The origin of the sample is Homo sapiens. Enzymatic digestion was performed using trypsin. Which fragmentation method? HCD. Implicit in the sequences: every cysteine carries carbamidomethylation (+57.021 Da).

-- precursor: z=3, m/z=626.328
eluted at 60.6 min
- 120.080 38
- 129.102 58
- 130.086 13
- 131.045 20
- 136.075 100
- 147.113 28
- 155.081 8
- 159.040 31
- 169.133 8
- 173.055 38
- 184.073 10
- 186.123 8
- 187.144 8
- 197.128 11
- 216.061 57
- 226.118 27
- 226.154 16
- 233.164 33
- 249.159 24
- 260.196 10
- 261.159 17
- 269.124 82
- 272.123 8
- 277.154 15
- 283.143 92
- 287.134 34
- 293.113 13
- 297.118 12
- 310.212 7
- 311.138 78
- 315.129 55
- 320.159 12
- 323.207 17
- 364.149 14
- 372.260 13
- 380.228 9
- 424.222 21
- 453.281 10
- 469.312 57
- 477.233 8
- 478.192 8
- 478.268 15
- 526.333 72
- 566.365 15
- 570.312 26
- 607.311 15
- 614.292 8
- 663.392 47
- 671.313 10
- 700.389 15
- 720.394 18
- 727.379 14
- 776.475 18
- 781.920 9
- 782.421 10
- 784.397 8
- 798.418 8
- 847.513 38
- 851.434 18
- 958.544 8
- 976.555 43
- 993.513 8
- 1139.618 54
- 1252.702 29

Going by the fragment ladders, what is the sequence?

The neutral mass is 1875.962 Da for the 3+ precursor at m/z 626.328.

Stepping through the y ions from the C-terminus, beginning from water plus a proton (19.018):
y1 147.113: +128.095 = K
y3 372.260: +225.147 = tentatively K + P, order unknown
y4 469.312: +97.052 = P
y5 526.333: +57.021 = G
y6 663.392: +137.059 = H
y7 776.475: +113.083 = L/I
y8 847.513: +71.038 = A
y9 976.555: +129.042 = E
y10 1139.618: +163.063 = Y
y11 1252.702: +113.084 = L/I
Taking the last y ion from MH+ leaves 624.27 = residues left unassigned

b ladder, read from the N-terminal end, beginning with a proton (1.007):
b1 159.040: +158.033 = D with the terminal +43.01
b2 216.061: +57.021 = G
b3 315.129: +99.068 = V
b4 478.192: +163.063 = Y

Joining the ladders at b 478.192 and y 1252.702: 147.08 = F

These singly charged ions give only part of the sequence: (carb)-DGVYFLYEALHGP<gap 225.147>K. Leu and Ile weigh the same, so both are written L.

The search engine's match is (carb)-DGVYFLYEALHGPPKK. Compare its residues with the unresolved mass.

The gap of 225.147 is PK, calculated 225.148.
Peptide mass: 1875.952 Da (calculated).

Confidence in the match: confident, 99%
Interpreted peaks: 120.080 -> immonium F, 129.102 -> y1-H2O, 130.086 -> y1-NH3, 131.045 -> a1, 136.075 -> immonium Y, 147.113 -> y1, 155.081 -> internal GP, 159.040 -> b1, 216.061 -> b2, 226.154 -> internal PK, 233.164 -> internal FL-CO, 249.159 -> internal LY-CO, 261.159 -> internal FL, 277.154 -> internal LY, 283.143 -> internal YF-CO, 287.134 -> a3, 293.113 -> internal YE, 297.118 -> b3-H2O, 311.138 -> internal YF, 315.129 -> b3, 320.159 -> internal GVY, 323.207 -> internal PPK, 364.149 -> internal YEA, 372.260 -> y3, 380.228 -> y7-NH3^2, 424.222 -> internal YFL, 469.312 -> y4, 477.233 -> internal LYEA, 478.192 -> b4, 526.333 -> y5, 570.312 -> y10^2, 663.392 -> y6, 700.389 -> y12^2, 776.475 -> y7, 781.920 -> y13^2, 782.421 -> y13^2 iso1, 847.513 -> y8, 958.544 -> y9-H2O, 976.555 -> y9, 1139.618 -> y10, 1252.702 -> y11